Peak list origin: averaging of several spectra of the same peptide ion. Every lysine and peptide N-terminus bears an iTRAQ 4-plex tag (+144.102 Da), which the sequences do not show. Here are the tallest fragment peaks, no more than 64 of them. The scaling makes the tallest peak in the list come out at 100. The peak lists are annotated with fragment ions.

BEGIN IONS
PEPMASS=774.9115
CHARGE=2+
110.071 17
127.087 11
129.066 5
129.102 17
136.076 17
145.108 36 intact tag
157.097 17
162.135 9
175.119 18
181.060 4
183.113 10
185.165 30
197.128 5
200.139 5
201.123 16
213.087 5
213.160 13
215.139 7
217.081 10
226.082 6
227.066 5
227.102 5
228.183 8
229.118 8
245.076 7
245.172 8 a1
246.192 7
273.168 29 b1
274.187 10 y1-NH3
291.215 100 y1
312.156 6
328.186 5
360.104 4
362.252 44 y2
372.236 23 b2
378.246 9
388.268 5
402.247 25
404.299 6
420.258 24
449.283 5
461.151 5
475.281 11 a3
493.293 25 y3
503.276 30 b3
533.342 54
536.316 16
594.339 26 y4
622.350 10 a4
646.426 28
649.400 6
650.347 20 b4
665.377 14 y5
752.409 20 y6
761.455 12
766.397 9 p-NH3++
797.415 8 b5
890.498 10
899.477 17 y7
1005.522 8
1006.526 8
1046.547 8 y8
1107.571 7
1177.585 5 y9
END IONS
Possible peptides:
- QVMFFSATMAK 0.99
Modifications: only the fixed ones
Calculated monoisotopic mass: 1547.8084 Da
Intensity explained: 47%
Backbone bonds with an ion: 10 of 10

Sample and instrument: The sample was taken from Plasmodium falciparum. Fragmentation method: HCD.